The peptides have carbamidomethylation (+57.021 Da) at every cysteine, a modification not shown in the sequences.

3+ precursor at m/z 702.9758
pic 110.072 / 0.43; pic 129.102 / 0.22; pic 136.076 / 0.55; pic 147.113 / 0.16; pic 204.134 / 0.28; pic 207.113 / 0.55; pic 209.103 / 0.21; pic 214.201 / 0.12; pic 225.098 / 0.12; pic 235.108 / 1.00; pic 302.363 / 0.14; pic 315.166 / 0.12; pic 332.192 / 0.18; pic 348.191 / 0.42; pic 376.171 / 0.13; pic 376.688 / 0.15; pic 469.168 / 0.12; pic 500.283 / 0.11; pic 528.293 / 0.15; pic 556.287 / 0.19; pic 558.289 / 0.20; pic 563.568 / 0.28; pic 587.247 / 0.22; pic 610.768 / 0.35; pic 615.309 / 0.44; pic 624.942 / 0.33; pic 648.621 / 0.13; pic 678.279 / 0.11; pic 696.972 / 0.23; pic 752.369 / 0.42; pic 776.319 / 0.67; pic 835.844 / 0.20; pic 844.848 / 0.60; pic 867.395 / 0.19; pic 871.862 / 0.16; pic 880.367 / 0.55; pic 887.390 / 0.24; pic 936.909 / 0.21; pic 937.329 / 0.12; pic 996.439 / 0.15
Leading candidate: YAIAHSEDSHEDHGPEQGK
P(correct): 0.99
Modified residues: none; Elemental formula: C88H127N27O34; Backbone bonds with an ion: 14 of 18; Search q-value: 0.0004
Identified fragments:
immonium H: 110.072
y1-H2O: 129.102
immonium Y: 136.076
y1: 147.113
y2: 204.134
a2: 207.113
AH internal: 209.103
HS internal: 225.098
b2: 235.108
y3-NH3: 315.166
y3: 332.192
b3: 348.191
y7^2+: 376.688
HSED internal: 469.168
a5: 528.293
b5: 556.287
y5: 558.289
y16^3+: 587.247
y11^2+: 610.768
y6: 615.309
y17^3+: 624.942
y18^3+: 648.621
b12^2+: 678.279
p-H2O^3+: 696.972
y7: 752.369
y14^2+: 776.319
y15-H2O^2+: 835.844
y15^2+: 844.848
y8: 867.395
y16-NH3^2+: 871.862
y16^2+: 880.367
b8: 887.390
y17^2+: 936.909
y9: 996.439

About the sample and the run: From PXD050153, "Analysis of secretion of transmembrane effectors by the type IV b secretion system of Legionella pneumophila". The sample under study is from Legionella pneumophila. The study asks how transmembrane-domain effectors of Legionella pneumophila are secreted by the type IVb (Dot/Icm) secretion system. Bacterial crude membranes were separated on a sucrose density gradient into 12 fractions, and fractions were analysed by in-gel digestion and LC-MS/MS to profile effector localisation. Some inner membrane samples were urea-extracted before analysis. Proteins were digested with trypsin. Which instrument and fragmentation? Q Exactive and HCD.